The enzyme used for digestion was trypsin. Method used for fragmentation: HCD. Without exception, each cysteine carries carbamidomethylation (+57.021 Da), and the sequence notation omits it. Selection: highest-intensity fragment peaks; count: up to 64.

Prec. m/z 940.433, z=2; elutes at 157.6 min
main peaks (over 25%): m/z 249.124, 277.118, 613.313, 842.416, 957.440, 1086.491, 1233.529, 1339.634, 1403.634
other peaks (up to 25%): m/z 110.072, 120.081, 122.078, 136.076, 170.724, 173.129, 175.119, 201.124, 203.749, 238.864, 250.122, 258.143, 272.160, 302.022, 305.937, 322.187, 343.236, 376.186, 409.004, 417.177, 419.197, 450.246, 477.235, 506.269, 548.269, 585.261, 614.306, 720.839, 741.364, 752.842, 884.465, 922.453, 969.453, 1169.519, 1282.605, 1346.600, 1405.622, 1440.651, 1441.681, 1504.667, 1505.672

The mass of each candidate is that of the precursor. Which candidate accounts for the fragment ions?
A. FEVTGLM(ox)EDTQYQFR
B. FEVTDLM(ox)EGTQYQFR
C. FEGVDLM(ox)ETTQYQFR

The answer is FEVTGLM(ox)EDTQYQFR, option A. Ion matches (b and y): 16 for A, 12 for B and 7 for C.

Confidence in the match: secure
Matched peaks:
175.12 y1 +R
322.19 y2 +F
450.25 y3 +Q
613.31 y4 +Y
741.36 y5 +Q
842.42 y6 +T
957.44 y7 +D
1086.49 y8 +E
1233.53 y9 +M(ox)
1346.60 y10 +L
1403.63 y11 +G
1504.67 y12 +T
752.84 y12^2
277.12 b2 +FE
376.19 b3 +V
477.24 b4 +T
1169.52 y9-CH4SO
1282.61 y10-CH4SO
1339.63 y11-CH4SO
720.84 y12-CH4SO^2
249.12 a2
173.13 internal VT-CO
201.12 internal VT
258.14 internal VTG
272.16 internal TGL
419.20 internal TGLM(ox)
120.08 imm. F
136.08 imm. Y
1505.67 y12 M+1